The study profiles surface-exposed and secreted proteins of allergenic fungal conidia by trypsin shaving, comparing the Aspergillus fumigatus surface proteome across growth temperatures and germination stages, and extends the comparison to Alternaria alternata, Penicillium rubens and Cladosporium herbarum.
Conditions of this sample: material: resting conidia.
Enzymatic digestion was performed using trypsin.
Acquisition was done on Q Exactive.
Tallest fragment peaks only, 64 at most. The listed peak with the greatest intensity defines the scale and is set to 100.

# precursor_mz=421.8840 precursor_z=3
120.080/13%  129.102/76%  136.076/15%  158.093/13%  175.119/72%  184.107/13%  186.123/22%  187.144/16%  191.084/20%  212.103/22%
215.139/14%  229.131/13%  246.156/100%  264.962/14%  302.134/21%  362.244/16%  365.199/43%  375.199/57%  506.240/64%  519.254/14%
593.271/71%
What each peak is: y1 175.119; y2 246.156; y3 375.199; y4 506.240; y5 593.271; b2 186.123; y1-NH3 158.093; y2-NH3 229.131; int TI-CO 187.144; int TI 215.139; int DVS 302.134
Peptide candidates:
#1 GKTIGDVSMEAR (confidence 99%)
Formula: C51H90N16O19S | Precursor mass error: +1.0 ppm | Matched intensity: 65% | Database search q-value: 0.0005 | Source protein: Glucan endo-1,3-beta-D-glucosidase 1 (AFUA_1G04260, Q4WJZ7) | Measured neutral mass: 1262.630 Da | Cleavage: one end was not made by the enzyme